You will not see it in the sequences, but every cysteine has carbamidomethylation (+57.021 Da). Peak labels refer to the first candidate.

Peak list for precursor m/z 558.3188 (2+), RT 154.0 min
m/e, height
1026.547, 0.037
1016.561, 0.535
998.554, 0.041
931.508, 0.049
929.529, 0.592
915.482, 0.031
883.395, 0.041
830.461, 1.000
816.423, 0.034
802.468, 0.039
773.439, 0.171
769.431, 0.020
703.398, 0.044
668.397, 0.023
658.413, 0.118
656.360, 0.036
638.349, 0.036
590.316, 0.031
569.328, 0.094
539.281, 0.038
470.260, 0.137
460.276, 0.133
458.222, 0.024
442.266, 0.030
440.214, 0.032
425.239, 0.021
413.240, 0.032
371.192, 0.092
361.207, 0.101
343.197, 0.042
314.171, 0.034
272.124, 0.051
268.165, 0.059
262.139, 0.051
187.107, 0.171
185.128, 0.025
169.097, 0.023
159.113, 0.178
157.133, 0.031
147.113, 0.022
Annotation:
mz,ion
147.113,y1
262.139,y2
361.207,y3
460.276,y4
658.413,y6
773.439,y7
830.461,y8
929.529,y9
1016.561,y10
187.107,b2
343.197,b4
458.222,b5
656.360,b7
442.266,y4-H2O
998.554,y10-H2O
169.097,b2-H2O
268.165,b3-H2O
440.214,b5-H2O
539.281,b6-H2O
638.349,b7-H2O
159.113,a2
272.124,int. VGD
314.171,int. DVV
371.192,int. VGDV
413.240,int. DVVV
Best hit: VSVGDVVVVDK (99%)
Formula: C49H86N12O17; Share of listed intensity explained: 85%; Bonds covered: 9 of 10; Protein's organism: Schaalia odontolytica; Precursor neutral mass: 1114.623 Da; Order not shown by the fragments: none

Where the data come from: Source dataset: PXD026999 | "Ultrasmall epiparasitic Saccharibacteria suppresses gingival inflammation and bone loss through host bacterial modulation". The sample analysed here came from Schaalia odontolytica. Experimental condition: material: cell wall; medium: brain heart infusion (BHI) broth; time: 24 h growth; extract: mutanolysin-released cell wall proteins. enzyme=trypsin. Spectra were acquired on Orbitrap Fusion.